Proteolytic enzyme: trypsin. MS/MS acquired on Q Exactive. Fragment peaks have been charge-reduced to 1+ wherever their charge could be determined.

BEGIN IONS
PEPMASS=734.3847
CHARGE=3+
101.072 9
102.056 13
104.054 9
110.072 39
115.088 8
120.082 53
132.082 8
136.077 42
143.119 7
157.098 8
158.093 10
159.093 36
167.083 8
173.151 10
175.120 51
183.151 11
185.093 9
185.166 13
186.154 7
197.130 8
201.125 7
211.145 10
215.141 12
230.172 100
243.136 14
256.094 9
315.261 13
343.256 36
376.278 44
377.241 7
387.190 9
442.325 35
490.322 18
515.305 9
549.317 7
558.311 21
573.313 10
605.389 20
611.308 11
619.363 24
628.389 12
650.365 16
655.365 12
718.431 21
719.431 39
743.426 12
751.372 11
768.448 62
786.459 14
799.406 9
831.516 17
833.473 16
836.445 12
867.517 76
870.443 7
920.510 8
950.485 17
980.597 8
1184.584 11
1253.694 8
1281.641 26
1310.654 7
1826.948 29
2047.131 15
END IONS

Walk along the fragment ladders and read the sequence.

Precursor: m/z 734.3847; charge: 3+; neutral mass: 2200.132 Da.

We read the y series from the C-terminus, starting from water plus a proton (19.018):
y1 175.120: +156.102 = R
y? 549.317: +374.197 = a stretch that the mass alone does not identify
y? 650.365: +101.048 = T
y? 836.445: +186.080 = W
y? 950.485: +114.040 = N
y? 1184.584: +234.099 = a gap (could be A + Y, or F + S, or H + P, in either order)
y? 1281.641: +97.057 = P
Difference between MH+ and the last y ion: 919.50 = a stretch that the mass alone does not identify

Here is the b series, read from the N-terminus and starting from a proton (1.007):
b1 343.256: +342.249 = L/I with the terminal +229.16
b2 442.325: +99.069 = V
b3 605.389: +163.064 = Y
b4 719.431: +114.042 = N
b5 833.473: +114.042 = N
b6 920.510: +87.037 = S

Combined: [TMT6plex]-LVYNNSP<234.099>NWT<374.197>R. These steps give only the mass of each gap. I and L are not distinguished.

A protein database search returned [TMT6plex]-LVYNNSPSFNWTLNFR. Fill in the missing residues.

Gap 234.099 -> SF (234.100)
Gap 374.197 -> LNF (374.195)
The peptide's calculated mass is 2200.127 Da.

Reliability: 0.99
Assigned peaks: y1 = 175.120 | y4 = 549.317 | y5 = 650.365 | y6 = 836.445 | y7 = 950.485 | y9 = 1184.584 | y10 = 1281.641 | b1 = 343.256 | b2 = 442.325 | b3 = 605.389 | b4 = 719.431 | b5 = 833.473 | b6 = 920.510 | y1-NH3 = 158.093 | a1 = 315.261 | imm(F) = 120.082 | imm(Y) = 136.077 | imm(W) = 159.093 | whole tag = 230.172